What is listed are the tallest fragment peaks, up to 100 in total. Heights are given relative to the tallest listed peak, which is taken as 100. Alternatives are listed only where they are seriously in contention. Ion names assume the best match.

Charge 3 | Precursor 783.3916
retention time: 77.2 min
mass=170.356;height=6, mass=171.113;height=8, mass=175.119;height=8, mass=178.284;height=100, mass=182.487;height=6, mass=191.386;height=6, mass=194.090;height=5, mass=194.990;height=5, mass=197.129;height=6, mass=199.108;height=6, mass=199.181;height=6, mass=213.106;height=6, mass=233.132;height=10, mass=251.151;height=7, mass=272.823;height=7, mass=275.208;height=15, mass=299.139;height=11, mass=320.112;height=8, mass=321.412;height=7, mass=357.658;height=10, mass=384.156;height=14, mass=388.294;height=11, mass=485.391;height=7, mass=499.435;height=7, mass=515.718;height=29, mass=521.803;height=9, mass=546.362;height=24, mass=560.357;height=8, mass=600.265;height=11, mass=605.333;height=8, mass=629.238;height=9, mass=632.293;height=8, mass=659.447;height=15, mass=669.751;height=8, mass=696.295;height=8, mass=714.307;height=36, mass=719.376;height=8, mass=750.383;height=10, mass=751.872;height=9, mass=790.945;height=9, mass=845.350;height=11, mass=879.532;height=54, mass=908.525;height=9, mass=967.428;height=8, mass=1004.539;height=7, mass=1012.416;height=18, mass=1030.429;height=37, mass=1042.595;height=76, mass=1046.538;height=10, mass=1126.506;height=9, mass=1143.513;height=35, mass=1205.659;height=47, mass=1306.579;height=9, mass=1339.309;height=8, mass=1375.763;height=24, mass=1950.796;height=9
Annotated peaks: a2 171.113 | b2 199.108 | y2 275.208 | internal YYG 384.156 | y3 388.294 | y9^2 521.803 | y5 546.362 | b6 600.265 | y6 659.447 | b7-H2O 696.295 | b7 714.307 | b8 845.350 | y8 879.532 | b10-H2O 1012.416 | b10 1030.429 | y9 1042.595 | b11 1143.513 | y10 1205.659 | b12 1306.579 | y12 1375.763
Interpretation: TPEGSQNMQGLYYGYLSALKK - 0.80 / PTEGSQNMQGLYYGYLSALKK - 0.15
These differ by one swap of neighbours.

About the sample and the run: Sample details: organism: Bacillus subtilis; material: purified RNA polymerase complex; genotype: RNAP from helD and rpoE (delta) deletion strain; treatment: delta added; extract: unfractionated digest (10%). For digestion, trypsin was used. The spectra were recorded on Orbitrap Fusion Lumos.